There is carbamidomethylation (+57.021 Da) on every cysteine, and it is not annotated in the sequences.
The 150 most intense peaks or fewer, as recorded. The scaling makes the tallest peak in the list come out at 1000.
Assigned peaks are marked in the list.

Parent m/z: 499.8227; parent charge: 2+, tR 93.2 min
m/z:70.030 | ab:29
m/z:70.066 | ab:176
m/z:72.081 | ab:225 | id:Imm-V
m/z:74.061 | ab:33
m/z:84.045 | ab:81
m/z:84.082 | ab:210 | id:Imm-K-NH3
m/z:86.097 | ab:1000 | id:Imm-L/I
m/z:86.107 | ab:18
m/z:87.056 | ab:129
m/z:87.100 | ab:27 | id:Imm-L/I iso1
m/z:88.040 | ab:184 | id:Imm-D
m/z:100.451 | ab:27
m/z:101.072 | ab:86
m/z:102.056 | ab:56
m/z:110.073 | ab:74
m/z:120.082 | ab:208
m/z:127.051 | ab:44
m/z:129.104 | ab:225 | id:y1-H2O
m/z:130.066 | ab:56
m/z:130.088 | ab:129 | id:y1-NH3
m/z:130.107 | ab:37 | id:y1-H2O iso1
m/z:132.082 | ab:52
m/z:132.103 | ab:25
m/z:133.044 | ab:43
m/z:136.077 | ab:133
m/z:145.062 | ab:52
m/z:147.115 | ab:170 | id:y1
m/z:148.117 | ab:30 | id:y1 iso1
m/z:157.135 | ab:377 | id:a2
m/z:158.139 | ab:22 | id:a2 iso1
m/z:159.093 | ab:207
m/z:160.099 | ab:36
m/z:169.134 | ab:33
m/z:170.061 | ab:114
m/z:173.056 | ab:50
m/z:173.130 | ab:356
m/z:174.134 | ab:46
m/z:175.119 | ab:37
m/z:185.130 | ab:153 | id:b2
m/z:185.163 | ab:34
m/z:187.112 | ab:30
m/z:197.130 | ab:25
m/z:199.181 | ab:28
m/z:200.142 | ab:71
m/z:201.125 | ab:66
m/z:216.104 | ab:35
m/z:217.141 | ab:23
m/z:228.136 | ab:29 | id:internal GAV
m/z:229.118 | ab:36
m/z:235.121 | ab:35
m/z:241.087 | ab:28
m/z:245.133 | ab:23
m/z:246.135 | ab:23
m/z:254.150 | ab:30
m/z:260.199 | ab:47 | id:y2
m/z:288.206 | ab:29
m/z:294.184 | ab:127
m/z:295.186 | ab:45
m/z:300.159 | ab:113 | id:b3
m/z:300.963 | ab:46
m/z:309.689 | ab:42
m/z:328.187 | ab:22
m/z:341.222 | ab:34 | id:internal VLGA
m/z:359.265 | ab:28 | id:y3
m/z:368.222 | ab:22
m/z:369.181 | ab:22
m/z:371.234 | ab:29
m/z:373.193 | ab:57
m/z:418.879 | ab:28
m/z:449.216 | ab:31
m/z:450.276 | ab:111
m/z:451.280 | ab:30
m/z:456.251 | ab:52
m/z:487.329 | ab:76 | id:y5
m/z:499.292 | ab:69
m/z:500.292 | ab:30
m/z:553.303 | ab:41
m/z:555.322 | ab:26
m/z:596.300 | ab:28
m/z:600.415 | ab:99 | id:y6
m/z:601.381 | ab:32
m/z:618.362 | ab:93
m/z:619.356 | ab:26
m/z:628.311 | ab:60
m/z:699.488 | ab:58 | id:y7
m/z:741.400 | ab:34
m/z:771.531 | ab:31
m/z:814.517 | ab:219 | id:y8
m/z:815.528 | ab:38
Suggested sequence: ALDVLGAVLK
Conf.: very likely, 90%
Next best: IADVVLLQK (long shot, 10%)
Modifications: none | Formula: C46H83N11O13 | Theoretical neutral mass: 997.6172 Da | Mass error: +13.7 ppm | Backbone bonds with an ion: 7 of 9 | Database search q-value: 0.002 | Source protein: Small ribosomal subunit protein mS27 (MRPS27, Q92552) | Location: 279-288 | Species: Homo sapiens

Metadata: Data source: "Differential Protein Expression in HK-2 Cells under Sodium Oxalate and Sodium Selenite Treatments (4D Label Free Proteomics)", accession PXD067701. organism=Homo sapiens. Sample details: strain: HK-2; material: cells. Proteolysis was carried out with trypsin. Recorded with HCD fragmentation (instrument: Q Exactive).